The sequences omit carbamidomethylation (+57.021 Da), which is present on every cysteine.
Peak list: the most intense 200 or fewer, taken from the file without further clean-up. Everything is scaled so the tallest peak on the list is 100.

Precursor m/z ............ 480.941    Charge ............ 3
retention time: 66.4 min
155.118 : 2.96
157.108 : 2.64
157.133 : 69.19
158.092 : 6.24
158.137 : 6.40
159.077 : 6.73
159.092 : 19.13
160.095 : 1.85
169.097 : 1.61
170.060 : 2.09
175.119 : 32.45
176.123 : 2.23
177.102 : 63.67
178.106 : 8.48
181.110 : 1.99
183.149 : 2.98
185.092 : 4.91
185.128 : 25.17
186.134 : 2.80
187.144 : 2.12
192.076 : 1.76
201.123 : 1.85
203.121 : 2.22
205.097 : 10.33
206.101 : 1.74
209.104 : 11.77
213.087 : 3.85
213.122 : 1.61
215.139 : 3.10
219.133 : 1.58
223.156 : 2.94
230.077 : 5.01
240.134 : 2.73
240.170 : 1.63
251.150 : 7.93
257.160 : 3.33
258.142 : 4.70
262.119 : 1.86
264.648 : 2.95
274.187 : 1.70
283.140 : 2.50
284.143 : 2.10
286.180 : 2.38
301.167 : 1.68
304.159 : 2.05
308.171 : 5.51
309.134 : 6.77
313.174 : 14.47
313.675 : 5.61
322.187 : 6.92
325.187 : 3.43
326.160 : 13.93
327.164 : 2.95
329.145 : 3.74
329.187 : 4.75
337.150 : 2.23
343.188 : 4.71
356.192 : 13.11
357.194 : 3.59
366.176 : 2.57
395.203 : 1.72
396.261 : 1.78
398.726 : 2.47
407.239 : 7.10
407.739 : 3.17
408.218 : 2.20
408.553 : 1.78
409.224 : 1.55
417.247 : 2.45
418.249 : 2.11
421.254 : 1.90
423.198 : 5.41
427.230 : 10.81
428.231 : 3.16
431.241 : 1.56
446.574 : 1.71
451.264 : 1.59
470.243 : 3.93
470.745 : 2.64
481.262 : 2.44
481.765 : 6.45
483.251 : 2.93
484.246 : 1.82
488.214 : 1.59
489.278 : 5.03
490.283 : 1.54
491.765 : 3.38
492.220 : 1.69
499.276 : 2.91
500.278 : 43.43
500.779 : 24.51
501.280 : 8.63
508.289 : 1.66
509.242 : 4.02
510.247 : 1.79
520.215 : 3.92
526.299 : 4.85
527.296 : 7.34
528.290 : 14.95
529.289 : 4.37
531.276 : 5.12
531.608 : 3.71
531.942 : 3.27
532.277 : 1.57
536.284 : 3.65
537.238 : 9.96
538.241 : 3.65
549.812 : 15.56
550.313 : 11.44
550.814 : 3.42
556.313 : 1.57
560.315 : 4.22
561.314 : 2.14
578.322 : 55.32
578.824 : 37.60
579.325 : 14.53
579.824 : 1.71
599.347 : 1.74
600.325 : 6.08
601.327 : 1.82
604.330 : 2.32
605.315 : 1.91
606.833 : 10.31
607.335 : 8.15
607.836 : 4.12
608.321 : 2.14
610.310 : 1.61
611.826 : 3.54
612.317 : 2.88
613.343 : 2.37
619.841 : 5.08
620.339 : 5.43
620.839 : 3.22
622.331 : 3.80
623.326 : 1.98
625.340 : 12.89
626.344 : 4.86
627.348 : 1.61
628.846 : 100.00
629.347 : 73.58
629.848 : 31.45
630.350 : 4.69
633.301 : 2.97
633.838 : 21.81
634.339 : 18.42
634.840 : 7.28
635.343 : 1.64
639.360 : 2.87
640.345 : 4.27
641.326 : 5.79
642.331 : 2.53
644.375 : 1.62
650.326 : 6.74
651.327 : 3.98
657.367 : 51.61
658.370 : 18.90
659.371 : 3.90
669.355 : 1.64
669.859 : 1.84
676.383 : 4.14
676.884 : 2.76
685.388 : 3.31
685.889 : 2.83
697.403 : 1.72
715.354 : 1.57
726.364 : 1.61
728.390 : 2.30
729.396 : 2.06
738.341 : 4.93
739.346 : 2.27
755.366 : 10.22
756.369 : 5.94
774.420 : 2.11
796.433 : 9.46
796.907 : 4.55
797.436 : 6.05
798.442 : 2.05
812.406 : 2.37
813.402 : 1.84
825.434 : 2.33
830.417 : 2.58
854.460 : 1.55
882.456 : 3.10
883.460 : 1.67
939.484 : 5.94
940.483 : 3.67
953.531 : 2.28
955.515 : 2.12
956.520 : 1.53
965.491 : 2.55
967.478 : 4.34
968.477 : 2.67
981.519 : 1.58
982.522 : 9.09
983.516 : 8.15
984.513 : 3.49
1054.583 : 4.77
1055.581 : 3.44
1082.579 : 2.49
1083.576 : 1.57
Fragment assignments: y1 = 175.119, y2 = 274.187, y5 = 489.278, y6 = 560.315, y7 = 657.367, y7++ = 329.187, y8++ = 407.239, y9++ = 500.278, y10++ = 549.812, y11++ = 578.322, y12++ = 628.846, y13++ = 685.388, b2 = 185.128, y1-H2O = 157.108, y1-NH3 = 158.092, y2-NH3 = 257.160, y7-H2O = 639.360, y7-NH3 = 640.345, y8-NH3++ = 398.726, y9-NH3 = 982.522, y9-NH3++ = 491.765, y12-H2O++ = 619.841, y12-NH3++ = 620.339, y13-H2O++ = 676.383, b4-H2O = 325.187, b13-NH3++ = 625.340, a2 = 157.133, internal TG = 159.077, internal PA = 169.097, internal LT-CO = 187.144, internal TV = 201.123, internal LT = 215.139, internal PAGG = 283.140, internal WR = 343.188, internal GVWR = 499.276, immonium W = 159.092, a2 M+1 = 158.137, immonium W M+1 = 160.095, y1 M+1 = 176.123, b2 M+1 = 186.134, y8++ M+1 = 407.739, y5 M+1 = 490.283, y9++ M+1 = 500.779, y9++ M+2 = 501.280, y10++ M+1 = 550.313, y10++ M+2 = 550.814, y6 M+1 = 561.314, y11++ M+1 = 578.824, y11++ M+2 = 579.325, y11++ M+3 = 579.824, y12-NH3++ M+1 = 620.839, y12++ M+1 = 629.347, y12++ M+2 = 629.848, y12++ M+3 = 630.350, y7 M+1 = 658.370, y7 M+2 = 659.371, y13-H2O++ M+1 = 676.884, y13++ M+1 = 685.889
Sequences that fit:
* ALTGVWRPAGGTVR | 99%
Elemental formula: C64H105N21O17 | Theoretical neutral mass: 1439.7997 Da | Share of listed intensity explained: 55% | Bonds covered: 11 of 13 | Source protein: Type I secretion system ATPase (SPO3728, Q5LM36) | Protein positions: 379-392 | Organism: Ruegeria pomeroyi

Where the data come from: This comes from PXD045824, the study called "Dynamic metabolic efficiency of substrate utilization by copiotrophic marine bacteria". The study's record names Alteromonas macleodii and Ruegeria pomeroyi DSS-3. Sample conditions: strain: DSS-3; material: cells; medium: glucose + acetate. The enzyme used for digestion was trypsin. Instrument for these spectra: Orbitrap Fusion.